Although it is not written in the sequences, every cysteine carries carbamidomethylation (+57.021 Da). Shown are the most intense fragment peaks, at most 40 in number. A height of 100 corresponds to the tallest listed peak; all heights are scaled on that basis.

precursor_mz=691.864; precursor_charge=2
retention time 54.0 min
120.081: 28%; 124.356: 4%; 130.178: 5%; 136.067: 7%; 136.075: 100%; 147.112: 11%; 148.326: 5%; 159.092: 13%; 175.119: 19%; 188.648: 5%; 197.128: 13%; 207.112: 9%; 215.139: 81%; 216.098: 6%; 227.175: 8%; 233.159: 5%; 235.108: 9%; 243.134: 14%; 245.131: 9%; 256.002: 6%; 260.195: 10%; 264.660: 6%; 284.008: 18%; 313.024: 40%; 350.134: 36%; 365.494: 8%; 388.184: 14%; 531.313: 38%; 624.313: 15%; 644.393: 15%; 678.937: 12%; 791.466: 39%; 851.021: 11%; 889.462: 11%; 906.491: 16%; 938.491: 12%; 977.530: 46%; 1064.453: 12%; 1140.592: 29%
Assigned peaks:
- Y immonium, 136.075
- a2, 215.139
- y9, 977.530
- y7, 791.466
- y5, 531.313
- internal YAD, 350.134
- y10, 1140.592
- F immonium, 120.081
- y8, 906.491
- y6, 644.393
- b2, 243.134
- b3-H2O, 388.184
- y8-NH3, 889.462
- y1, 147.112
- y2, 260.195
- internal YA, 235.108
- internal YA-CO, 207.112
Hits:
1) ELYADFIAAQ(deam)IK (99%)
Modified residues: deamidation on Q10; Source protein: Transformation/transcription domain-associated protein (TRRAP, Q9Y4A5); Taxon: Homo sapiens

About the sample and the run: Taxonomy: Homo sapiens. The peptides come from proteins digested with trypsin. Fragmented using HCD.